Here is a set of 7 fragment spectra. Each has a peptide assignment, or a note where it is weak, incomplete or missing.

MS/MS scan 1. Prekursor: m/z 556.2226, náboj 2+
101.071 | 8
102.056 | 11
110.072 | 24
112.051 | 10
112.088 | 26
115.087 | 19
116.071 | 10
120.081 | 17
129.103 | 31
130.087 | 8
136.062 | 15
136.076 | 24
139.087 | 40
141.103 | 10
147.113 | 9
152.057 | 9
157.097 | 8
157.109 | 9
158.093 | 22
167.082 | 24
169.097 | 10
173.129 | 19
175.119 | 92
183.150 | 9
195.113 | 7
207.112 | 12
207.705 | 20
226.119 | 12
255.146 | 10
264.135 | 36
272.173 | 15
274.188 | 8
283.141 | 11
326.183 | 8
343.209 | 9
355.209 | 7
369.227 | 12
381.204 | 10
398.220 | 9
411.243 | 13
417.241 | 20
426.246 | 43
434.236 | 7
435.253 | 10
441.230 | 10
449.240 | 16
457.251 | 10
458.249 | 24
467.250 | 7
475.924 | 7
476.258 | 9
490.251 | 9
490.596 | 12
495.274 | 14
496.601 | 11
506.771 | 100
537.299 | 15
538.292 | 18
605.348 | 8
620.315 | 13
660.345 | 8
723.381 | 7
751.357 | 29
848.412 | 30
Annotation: 112.088 Imm-R-NH3; 157.109 y1-H2O; 158.093 y1-NH3; 175.119 y1; 274.188 y2; 343.209 y3-H3PO4
Interpretation: RLSM[Oxidation]S[Phospho]S[Phospho]VR - 55%; RLS[Phospho]M[Oxidation]SS[Phospho]VR - 25%; RLS[Phospho]M[Oxidation]S[Phospho]SVR - 10%
Positional isomers that this scan does not fully resolve.

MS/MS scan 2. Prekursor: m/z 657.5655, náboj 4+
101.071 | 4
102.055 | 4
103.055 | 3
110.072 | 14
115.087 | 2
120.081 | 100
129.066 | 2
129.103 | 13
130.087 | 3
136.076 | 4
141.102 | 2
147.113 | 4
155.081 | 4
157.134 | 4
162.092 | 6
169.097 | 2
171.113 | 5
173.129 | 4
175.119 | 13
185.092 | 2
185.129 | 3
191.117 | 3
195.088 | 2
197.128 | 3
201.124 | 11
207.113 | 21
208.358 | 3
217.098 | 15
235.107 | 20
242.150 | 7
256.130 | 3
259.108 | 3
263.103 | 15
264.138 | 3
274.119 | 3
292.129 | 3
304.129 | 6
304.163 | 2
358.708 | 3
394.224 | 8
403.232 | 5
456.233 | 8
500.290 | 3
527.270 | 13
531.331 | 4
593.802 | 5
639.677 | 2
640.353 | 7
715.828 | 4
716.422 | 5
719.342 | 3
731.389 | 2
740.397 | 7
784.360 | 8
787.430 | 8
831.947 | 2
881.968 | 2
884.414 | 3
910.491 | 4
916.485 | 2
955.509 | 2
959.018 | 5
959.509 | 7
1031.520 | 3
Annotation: 101.071 int AG-CO; 110.072 Imm-H; 120.081 Imm-F; 129.066 int AG; 141.102 int PA-CO; 155.081 int PG; 157.134 int LA-CO; 169.097 int PA; 175.119 y1; 185.092 int SP; 185.129 int LA; 195.088 int GH; 207.113 a2; 217.098 b2-H2O; 235.107 b2; 242.150 int LAG; 256.130 int PGT; 264.138 y5++; 274.119 int SFG-H2O; 292.129 int SFG; 304.129 b3-H2O; 403.232 int AFLA; 456.233 y4; 500.290 int PAFLA; 527.270 y5; 640.353 y6; 731.389 y14-H2O++; 740.397 y14++; 784.360 b15-H2O++; 787.430 y7; 881.968 y17-H3PO4++; 910.491 y18-H3PO4++; 955.509 y9; 959.018 y19-H3PO4++
Interpretation: FSSFGSPGTLS[Phospho]PRPSSPAFLAGHSR - 45%; FSSFGSPGTLSPRPSS[Phospho]PAFLAGHSR - 25%; FSSFGSPGT[Phospho]LSPRPSSPAFLAGHSR - 15%; FSSFGSPGTLSPRPS[Phospho]SPAFLAGHSR - 5%
Positional isomers that this scan does not fully resolve.

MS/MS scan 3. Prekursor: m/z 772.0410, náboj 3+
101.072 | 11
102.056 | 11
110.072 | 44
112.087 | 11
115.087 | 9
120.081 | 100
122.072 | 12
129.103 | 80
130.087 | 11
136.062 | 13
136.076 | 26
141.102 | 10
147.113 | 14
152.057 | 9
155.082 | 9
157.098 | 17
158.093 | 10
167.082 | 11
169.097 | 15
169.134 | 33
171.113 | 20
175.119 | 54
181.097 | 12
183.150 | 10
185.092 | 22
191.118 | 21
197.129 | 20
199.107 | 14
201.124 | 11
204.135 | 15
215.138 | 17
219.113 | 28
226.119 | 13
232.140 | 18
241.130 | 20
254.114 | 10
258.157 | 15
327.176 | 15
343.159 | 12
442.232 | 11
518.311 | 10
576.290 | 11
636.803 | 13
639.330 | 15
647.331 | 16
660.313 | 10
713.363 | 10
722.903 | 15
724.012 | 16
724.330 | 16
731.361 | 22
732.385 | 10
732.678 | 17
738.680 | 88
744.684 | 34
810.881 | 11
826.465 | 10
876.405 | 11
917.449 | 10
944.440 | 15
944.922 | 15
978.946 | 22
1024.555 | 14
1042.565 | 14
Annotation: 101.072 Imm-Q; 120.081 Imm-F; 129.103 y1-H2O; 130.087 y1-NH3; 147.113 y1; 169.134 a2; 197.129 b2; 204.135 y2; 343.159 y5++; 442.232 b5; 518.311 y4; 1042.565 y10-H3PO4
Interpretation: VPSSAVDKDQFPTLGSS[Phospho]WKGK - 35%; VPSSAVDKDQFPTLGS[Phospho]SWKGK - 30%; VPSSAVDKDQFPT[Phospho]LGSSWKGK - 25%
Positional isomers that this scan does not fully resolve.

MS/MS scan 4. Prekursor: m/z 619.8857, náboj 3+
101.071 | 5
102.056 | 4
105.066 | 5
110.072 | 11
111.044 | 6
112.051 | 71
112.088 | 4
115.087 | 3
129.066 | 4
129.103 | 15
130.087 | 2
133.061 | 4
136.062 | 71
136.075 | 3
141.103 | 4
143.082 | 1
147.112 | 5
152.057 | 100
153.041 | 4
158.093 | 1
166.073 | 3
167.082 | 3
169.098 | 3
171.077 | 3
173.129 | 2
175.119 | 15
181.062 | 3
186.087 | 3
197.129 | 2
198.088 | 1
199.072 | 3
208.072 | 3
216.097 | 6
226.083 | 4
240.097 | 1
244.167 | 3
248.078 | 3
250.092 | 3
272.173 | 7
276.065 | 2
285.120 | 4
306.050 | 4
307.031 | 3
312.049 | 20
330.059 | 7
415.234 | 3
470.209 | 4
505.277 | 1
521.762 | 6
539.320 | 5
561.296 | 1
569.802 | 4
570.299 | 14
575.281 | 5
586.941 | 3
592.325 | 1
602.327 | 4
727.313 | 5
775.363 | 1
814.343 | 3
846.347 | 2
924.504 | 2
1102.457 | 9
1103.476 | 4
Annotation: 101.071 Imm-Q; 102.056 Imm-E; 129.103 y1-H2O; 130.087 y1-NH3; 136.075 Imm-Y; 147.112 y1; 276.065 b2; 470.209 y3; 727.313 y6; 814.343 y7
Interpretation: DC[Carbamidomethyl]SQSGGGQS[Phospho]SGAEC[Carbamidomethyl]YK - 45%; DC[Carbamidomethyl]SQS[Phospho]GGGQSSGAEC[Carbamidomethyl]YK - 20%; DC[Carbamidomethyl]S[Phospho]QSGGGQSSGAEC[Carbamidomethyl]YK - 20%
Positional isomers that this scan does not fully resolve.

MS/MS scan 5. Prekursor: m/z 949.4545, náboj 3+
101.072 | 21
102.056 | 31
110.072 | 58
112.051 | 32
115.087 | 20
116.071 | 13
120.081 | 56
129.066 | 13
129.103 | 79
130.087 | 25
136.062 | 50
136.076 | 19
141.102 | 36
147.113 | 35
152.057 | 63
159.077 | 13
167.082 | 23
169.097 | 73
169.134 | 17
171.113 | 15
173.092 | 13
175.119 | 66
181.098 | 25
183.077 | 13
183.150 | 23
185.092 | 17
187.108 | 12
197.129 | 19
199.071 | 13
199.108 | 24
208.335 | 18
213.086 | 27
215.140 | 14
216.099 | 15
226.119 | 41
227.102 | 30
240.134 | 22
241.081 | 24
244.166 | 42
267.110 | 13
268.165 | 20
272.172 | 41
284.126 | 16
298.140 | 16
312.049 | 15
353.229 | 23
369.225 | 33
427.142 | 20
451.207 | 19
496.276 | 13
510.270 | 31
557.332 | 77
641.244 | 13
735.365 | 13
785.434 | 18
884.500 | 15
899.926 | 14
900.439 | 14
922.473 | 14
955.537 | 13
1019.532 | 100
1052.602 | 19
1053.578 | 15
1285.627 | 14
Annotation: 101.072 Imm-Q; 102.056 Imm-E; 110.072 Imm-H; 175.119 y1; 240.134 int PAA; 272.172 y2; 353.229 b3-H3PO4; 369.225 y3; 451.207 b3; 510.270 y10++; 922.473 y9; 1019.532 y10; 1285.627 y12
Interpretation: IRT[Phospho]PEPT[Phospho]PVPTLVHEPPAAGQEPPR - 65%; IRT[Phospho]PEPTPVPT[Phospho]LVHEPPAAGQEPPR - 20%; IRTPEPT[Phospho]PVPT[Phospho]LVHEPPAAGQEPPR - 5%
Positional isomers that this scan does not fully resolve.

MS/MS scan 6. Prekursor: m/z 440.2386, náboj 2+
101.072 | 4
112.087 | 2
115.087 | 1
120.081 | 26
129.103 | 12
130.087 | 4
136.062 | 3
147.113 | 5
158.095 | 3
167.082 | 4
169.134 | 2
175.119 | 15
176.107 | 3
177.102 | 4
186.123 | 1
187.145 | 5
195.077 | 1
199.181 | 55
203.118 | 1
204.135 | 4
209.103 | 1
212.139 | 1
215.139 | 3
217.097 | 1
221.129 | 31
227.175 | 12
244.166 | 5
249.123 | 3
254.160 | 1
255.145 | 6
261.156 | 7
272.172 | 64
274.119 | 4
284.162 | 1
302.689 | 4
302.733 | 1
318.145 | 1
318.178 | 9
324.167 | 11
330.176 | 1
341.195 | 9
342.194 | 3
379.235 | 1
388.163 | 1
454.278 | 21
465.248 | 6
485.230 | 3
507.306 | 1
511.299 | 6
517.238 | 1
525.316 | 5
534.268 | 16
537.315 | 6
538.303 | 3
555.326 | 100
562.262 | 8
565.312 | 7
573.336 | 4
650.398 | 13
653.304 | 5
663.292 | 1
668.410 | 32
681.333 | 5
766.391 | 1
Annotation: 112.087 Imm-R-NH3; 158.095 y1-NH3; 175.119 y1; 187.145 int LT-CO; 199.181 a2; 215.139 int LT; 227.175 b2; 254.160 y2-H2O; 255.145 y2-NH3; 272.172 y2; 318.145 y5-H2O++; 341.195 y3-H3PO4; 454.278 y4-H3PO4; 555.326 y5-H3PO4; 653.304 y5; 668.410 y6-H3PO4; 766.391 y6
Interpretation: ILTLS[Phospho]PR - 99%

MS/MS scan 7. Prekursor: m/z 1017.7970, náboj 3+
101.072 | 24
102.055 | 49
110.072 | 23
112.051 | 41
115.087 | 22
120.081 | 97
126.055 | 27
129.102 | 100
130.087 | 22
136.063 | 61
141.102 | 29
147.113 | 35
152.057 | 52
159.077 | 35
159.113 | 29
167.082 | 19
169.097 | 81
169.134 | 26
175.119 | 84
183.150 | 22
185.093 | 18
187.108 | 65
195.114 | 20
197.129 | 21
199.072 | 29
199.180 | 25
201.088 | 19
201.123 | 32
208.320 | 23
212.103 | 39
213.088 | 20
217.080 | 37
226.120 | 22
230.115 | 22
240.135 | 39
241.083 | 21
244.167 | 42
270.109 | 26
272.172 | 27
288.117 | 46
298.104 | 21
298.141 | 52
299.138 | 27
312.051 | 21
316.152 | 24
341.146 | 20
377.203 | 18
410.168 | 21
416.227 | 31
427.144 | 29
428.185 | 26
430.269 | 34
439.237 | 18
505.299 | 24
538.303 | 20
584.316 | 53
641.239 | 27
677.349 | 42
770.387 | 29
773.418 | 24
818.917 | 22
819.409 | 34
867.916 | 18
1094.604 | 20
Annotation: 102.055 Imm-E; 120.081 Imm-F; 129.102 y1-H2O; 130.087 y1-NH3; 147.113 y1; 159.113 a2; 169.097 b2-H2O; 187.108 b2; 212.103 int ASA-H2O; 230.115 int ASA; 270.109 int SEA-H2O; 288.117 int SEA; 298.141 b3-H2O; 316.152 b3; 377.203 y3; 505.299 y4; 677.349 y6
Interpretation: VSEASAFSAASLDDVSLNDNS[Phospho]TIGDKTEK - 20%; VSEASAFSAASLDDVS[Phospho]LNDNSTIGDKTEK - 10%; VSEASAFSAASLDDVSLNDNST[Phospho]IGDKTEK - 10%; VSEASAFS[Phospho]AASLDDVSLNDNSTIGDKTEK - 5%
Positional isomers that this scan does not fully resolve.

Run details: Derived from Neurospora crassa. Digestion protease: trypsin. Run on Q Exactive.